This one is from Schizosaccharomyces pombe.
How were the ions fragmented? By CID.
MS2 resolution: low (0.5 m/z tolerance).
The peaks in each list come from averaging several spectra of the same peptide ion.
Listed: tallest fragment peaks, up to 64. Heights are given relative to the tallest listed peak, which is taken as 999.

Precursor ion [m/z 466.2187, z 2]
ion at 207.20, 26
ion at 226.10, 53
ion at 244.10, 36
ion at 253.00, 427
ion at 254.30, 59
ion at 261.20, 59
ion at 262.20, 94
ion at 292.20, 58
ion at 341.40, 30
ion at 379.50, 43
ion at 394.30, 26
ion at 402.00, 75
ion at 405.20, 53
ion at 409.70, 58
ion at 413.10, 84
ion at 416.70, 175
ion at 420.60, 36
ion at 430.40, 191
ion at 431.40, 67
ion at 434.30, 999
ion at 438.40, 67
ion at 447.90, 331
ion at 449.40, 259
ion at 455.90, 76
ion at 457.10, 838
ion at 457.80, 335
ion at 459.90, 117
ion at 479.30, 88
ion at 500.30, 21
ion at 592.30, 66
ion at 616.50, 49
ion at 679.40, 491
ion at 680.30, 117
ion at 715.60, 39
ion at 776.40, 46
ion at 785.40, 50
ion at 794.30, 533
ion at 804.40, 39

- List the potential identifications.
  HDSIAM(ox)NK - 99%

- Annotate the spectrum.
  261.20 y2 +NK | 479.30 y4 +AM(ox) | 592.30 y5 +I | 679.40 y6 +S | 794.30 y7 +D | 253.00 b2 +HD | 785.40 b7 | 244.10 y2-NH3 | 776.40 y7-H2O | 457.10 precursor-H2O^2+ | 680.30 y6 iso1

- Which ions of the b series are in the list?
  b2 and b7.